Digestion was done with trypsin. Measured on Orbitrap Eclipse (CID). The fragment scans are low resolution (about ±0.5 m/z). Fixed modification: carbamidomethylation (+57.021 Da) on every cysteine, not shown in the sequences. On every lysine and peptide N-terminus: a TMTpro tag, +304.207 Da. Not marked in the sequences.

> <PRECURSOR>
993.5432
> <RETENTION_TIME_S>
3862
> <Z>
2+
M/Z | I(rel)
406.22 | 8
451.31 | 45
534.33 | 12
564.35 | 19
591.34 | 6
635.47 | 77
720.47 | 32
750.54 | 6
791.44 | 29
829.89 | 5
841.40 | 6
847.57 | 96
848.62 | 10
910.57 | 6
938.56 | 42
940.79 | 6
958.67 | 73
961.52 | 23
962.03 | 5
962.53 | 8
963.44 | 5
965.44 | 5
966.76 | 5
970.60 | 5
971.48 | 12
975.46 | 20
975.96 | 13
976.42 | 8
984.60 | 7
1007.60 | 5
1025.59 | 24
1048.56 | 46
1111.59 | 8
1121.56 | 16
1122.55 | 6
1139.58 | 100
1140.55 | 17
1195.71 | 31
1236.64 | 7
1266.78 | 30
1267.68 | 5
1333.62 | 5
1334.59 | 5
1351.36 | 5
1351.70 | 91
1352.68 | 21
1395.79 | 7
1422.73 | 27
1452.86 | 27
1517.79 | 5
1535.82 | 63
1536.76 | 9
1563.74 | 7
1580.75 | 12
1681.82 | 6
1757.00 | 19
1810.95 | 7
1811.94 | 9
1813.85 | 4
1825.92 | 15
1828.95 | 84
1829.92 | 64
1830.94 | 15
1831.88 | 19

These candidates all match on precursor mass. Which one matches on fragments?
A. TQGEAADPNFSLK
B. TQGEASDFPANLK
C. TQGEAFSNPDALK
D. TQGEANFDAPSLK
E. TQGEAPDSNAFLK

(C)

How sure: near certain, 99%
Peak annotations: 1139.58 [b8], 847.57 [y5], 1351.70 [b10], 635.47 [y3], 1535.82 [b12], 1048.56 [y7], 451.31 [y1], 938.56 [b6], 720.47 [b4], 1195.71 [y8], 1266.78 [y9], 791.44 [b5], 1452.86 [y11], 1422.73 [b11], 1025.59 [b7], 961.52 [y6], 1352.68 [b10 iso1], 564.35 [y2], 1140.55 [b8 iso1], 1121.56 [b8-H2O], 534.33 [b2], 1580.75 [y12], 848.62 [y5 iso1], 1536.76 [b12 iso1], 406.22 [b1], 1111.59 [a8], 1395.79 [y10], 1236.64 [b9], 984.60 [parent-H2O^2+], 910.57 [a6], 750.54 [y4], 591.34 [b3], 1333.62 [b10-H2O], 1267.68 [y9 iso1], 1517.79 [b12-H2O], 1007.60 [b7-H2O]